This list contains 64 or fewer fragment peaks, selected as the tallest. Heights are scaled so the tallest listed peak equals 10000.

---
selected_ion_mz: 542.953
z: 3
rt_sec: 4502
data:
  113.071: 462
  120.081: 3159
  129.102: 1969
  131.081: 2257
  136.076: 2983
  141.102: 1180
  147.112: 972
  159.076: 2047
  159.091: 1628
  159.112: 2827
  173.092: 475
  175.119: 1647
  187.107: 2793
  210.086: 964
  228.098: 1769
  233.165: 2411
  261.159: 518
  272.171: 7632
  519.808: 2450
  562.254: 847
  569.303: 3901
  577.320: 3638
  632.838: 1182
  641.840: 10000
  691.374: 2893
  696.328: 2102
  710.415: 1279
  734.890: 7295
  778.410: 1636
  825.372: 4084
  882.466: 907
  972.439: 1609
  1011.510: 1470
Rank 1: ASSVEDTARPLVEPR
Chance of being right: 99%
Other candidates: none found
Mods: none
Calculated mass: 1625.8373 Da
Matched intensity: 62%
Bonds covered: 9 of 14
Neutral mass: 1625.837 Da
Annotated peaks: {"y1": 175.119, "y2": 272.171, "y6": 710.415, "y9^2+": 519.808, "y10^2+": 577.320, "y11^2+": 641.840, "y12^2+": 691.374, "y13^2+": 734.890, "y14^2+": 778.410, "b2": 159.076, "y11-H2O^2+": 632.838, "b3-H2O": 228.098, "a2": 131.081, "internal SV-CO": 159.112, "internal TA": 173.092, "internal SV": 187.107}

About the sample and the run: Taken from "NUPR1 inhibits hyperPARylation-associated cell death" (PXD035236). Sample organism: Homo sapiens. The protease used was trypsin. These are HCD spectra acquired on Q Exactive Plus.